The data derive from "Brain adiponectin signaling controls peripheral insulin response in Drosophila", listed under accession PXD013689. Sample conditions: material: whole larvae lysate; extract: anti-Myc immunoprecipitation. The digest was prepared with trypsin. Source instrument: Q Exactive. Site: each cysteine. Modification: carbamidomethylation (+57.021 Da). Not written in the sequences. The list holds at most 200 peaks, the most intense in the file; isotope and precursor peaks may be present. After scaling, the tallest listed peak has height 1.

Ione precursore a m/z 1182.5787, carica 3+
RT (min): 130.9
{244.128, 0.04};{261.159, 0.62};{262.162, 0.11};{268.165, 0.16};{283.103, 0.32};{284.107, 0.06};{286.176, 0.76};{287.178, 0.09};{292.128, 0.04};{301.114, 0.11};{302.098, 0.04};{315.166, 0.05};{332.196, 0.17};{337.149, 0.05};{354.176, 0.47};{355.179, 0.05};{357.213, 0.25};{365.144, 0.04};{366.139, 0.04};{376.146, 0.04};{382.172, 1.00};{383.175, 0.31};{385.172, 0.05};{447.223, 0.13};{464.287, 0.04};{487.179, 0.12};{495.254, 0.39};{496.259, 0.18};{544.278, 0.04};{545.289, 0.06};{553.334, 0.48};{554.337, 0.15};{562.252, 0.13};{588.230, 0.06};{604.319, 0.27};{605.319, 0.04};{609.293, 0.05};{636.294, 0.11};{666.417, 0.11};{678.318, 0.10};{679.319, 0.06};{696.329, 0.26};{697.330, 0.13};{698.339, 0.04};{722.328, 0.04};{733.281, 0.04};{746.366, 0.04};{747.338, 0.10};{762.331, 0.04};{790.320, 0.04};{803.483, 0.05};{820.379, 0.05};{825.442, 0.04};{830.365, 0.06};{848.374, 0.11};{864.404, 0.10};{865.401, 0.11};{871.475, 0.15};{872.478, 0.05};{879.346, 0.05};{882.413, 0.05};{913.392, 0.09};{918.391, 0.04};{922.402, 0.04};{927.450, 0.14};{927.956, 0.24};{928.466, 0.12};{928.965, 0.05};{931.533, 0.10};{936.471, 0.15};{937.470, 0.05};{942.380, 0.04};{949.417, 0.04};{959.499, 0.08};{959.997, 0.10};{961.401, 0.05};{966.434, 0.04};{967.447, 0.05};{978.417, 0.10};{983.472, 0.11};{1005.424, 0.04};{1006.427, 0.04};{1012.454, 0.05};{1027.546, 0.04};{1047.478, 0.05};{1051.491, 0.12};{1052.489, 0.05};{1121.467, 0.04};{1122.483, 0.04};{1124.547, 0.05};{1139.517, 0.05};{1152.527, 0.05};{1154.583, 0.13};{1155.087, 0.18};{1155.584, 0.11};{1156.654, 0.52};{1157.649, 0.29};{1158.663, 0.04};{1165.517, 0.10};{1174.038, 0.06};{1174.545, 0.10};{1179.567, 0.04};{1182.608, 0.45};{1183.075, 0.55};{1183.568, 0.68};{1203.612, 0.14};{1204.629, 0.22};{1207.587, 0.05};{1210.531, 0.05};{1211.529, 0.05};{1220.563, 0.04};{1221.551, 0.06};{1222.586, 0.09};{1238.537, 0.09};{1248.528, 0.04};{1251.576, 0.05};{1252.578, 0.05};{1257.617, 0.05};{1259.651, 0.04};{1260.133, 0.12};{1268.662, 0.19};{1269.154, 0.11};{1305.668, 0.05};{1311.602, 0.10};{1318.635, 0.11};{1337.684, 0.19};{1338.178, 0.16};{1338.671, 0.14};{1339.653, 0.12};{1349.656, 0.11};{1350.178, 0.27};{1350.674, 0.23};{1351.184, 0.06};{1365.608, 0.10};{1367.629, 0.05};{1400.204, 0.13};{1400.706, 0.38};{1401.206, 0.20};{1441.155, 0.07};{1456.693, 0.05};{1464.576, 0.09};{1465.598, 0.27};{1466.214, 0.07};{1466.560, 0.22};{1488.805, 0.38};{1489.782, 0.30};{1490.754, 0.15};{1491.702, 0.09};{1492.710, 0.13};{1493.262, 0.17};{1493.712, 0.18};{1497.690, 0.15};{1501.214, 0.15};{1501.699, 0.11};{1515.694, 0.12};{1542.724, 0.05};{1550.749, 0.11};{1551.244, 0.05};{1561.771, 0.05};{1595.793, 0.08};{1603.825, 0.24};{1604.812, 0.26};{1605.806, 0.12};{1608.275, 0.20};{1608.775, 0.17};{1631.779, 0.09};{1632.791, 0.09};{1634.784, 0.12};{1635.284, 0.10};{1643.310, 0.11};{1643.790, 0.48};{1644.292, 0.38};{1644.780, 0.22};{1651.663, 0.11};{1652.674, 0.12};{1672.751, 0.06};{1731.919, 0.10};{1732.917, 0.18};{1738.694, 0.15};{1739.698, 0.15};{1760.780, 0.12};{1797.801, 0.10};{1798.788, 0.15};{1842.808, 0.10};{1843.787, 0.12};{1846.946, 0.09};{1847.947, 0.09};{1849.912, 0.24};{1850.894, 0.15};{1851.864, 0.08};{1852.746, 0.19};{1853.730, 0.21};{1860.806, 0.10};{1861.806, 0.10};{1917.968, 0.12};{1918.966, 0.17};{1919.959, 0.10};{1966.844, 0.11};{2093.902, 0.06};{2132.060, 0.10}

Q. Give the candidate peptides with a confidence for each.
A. FIADDGQTYQVNYIADKNGFQPEGAHLPVAPVA
Reliability: 0.99

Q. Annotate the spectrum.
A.
mz,ion
261.159,b_2
262.162,b_2 iso1
268.165,y_3-18
286.176,y_3
287.178,y_3 iso1
301.114,internal-DGQ
302.098,internal-ADD
315.166,internal-ADK
332.196,b_3
357.213,y_4
447.223,b_4
464.287,internal-PVAPV
553.334,y_6
554.337,y_6 iso1
562.252,b_5
666.417,y_7
747.338,b_7
803.483,y_8
820.379,a_8
830.365,b_8-18
848.374,b_8
931.533,y_10
959.499,y_19^2
959.997,y_19^2 iso1
1122.483,b_10-17
1154.583,y_22^2
1155.087,y_22^2 iso1
1155.584,y_22^2 iso2
1220.563,b_11-18
1221.551,b_11-17
1259.651,y_24-17^2
1268.662,y_13-17
1400.204,y_26^2
1400.706,y_26^2 iso1
1401.206,y_26^2 iso2
1489.782,y_15
1603.825,y_16
1634.784,y_31-17^2
1635.284,y_31-17^2 iso1
1643.310,y_31^2
1731.919,y_17
1732.917,y_17 iso1
1797.801,b_16-17
1846.946,y_18
1847.947,y_18 iso1
1917.968,y_19
1918.966,y_19 iso1
1919.959,y_19 iso2

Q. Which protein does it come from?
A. FI01403p (Lcp65Ag3, Q9I7Q6), residues 73 to 105.

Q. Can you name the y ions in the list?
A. y3, y4, y6, y7, y8, y10, y15, y16, y17, y18, y19, y22, y26 and y31.

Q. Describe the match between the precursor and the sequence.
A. The error is -3.4 ppm relative to the theoretical m/z of 1182.5827.